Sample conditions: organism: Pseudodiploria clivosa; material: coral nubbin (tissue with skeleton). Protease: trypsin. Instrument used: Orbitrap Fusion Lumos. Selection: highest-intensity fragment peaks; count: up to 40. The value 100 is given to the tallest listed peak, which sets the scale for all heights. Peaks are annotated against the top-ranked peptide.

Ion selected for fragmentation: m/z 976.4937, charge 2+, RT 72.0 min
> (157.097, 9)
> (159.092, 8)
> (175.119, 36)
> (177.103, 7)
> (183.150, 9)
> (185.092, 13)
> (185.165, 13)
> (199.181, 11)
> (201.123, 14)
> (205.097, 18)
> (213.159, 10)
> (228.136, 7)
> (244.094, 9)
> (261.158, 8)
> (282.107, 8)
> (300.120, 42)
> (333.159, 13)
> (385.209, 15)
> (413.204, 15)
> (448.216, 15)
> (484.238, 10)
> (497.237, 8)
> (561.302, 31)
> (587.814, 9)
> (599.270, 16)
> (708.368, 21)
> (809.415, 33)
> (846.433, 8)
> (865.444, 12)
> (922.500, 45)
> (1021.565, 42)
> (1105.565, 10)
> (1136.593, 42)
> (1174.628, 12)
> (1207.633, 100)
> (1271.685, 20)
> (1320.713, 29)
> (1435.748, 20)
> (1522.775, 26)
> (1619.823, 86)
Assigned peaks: none
Proposed peptide: none found
Observed mass: 1950.973 Da